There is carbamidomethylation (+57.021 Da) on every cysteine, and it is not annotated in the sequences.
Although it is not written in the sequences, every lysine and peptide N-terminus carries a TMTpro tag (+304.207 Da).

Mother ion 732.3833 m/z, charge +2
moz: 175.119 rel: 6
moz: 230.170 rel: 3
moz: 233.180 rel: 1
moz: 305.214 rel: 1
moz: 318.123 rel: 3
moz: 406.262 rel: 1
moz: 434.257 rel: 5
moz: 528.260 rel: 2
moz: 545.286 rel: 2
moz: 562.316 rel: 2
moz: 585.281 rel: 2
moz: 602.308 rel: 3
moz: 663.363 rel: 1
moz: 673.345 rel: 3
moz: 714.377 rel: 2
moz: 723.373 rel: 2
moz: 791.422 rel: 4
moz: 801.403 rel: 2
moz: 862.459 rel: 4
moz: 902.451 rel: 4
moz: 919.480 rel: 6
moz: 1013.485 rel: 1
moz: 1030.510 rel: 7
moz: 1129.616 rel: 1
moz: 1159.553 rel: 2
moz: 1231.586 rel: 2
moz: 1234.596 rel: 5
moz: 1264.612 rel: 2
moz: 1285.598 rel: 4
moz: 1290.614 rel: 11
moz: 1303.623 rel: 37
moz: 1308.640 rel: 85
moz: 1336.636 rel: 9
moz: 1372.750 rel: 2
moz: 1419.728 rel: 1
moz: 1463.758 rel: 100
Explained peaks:
175.119 → y1 +R
545.286 → y4 +PLC
602.308 → y5 +G
673.345 → y6 +A
801.403 → y7 +Q
902.451 → y8 +T
1030.510 → y9 +Q
434.257 → b1 +E
562.316 → b2 +Q
663.363 → b3 +T
791.422 → b4 +Q
862.459 → b5 +A
919.480 → b6 +G
1129.616 → b8 +PL
318.123 → y2-NH3
528.260 → y4-NH3
585.281 → y5-NH3
1013.485 → y9-NH3
406.262 → a1
723.373 → prec-H2O^2
1463.758 → prec
305.214 → cleaved tag
Proposed peptide: EQTQAGPLCR - 99%
PTMs: only the fixed ones
Mass error: -0.2 ppm
Organism: Python bivittatus

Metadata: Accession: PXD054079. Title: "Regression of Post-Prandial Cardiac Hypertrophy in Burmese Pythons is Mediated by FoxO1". organism=Python bivittatus. Sample details: material: heart ventricle tissue; mixed: pooled feeding timepoints (TMT multiplex). enzyme=trypsin. Spectra were acquired on Q Exactive HF-X. Fragment peaks have been charge-reduced to 1+ wherever their charge could be determined.